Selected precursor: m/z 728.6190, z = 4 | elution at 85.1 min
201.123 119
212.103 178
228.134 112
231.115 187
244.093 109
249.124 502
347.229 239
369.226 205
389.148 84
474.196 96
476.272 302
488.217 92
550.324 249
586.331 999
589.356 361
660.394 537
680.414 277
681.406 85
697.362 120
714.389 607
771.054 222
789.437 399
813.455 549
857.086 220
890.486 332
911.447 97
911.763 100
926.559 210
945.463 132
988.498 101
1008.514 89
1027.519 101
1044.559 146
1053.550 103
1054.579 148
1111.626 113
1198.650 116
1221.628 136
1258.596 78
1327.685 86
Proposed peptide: TGVPIGHWPVPESFWPDQNSPTLPPR
Probability: 60%
Neutral mass: 2910.447 Da
Interpreted peaks: {"369.226": "y3", "680.414": "y6", "1044.559": "b10", "1221.628": "y11", "1327.685": "y23 2+"}

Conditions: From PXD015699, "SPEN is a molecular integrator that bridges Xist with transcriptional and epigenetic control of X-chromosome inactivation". Material from Mus musculus was analysed. The sample: material: nuclear extract; extract: GFP-trap immunoprecipitate. Cleaved with trypsin. Which instrument and fragmentation? Q Exactive HF-X and HCD.